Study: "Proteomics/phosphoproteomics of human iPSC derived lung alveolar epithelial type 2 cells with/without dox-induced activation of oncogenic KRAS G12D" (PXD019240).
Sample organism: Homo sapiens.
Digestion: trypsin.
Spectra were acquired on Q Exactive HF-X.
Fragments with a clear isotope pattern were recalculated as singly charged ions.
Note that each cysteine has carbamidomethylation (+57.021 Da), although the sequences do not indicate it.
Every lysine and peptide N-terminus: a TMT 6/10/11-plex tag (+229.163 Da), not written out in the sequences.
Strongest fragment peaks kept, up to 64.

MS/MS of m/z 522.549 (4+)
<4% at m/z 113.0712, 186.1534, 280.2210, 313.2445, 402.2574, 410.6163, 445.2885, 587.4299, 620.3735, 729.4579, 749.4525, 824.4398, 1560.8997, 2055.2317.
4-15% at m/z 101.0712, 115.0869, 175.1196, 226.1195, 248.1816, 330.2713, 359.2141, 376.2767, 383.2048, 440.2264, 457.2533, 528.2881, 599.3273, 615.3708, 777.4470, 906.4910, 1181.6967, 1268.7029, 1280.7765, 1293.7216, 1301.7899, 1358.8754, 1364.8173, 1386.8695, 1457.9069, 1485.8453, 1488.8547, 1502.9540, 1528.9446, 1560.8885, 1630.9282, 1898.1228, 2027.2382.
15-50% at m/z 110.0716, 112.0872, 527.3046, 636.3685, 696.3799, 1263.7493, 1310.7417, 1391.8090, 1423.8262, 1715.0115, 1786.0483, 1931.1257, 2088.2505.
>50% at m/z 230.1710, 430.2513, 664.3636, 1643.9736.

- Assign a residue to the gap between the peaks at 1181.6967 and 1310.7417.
  Observed 129.0450, residue mass 129.0426, matched to glutamate (E).

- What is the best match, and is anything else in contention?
  EAPHLEKQPAAGPQR [high, 99%]

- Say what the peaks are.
  101.07: immonium Q, 110.07: immonium H, 112.09: immonium R-NH3, 175.12: y1, 226.12: internal-QP, 230.17: intact tag, 359.21: b1, 383.20: y3-NH3, 402.26: a2, 430.25: b2, 440.23: y4-NH3, 457.25: y4, 527.30: b3, 528.29: y5, 599.33: y6, 615.37: internal-EKQ, 636.37: a4, 664.36: b4, 696.38: y7, 749.45: a5, 777.45: b5, 824.44: y8, 906.49: b6, 1181.70: y9, 1263.75: b7, 1293.72: y10-NH3, 1310.74: y10, 1391.81: b8, 1423.83: y11, 1488.85: b9, 1560.89: y12, 1630.93: b11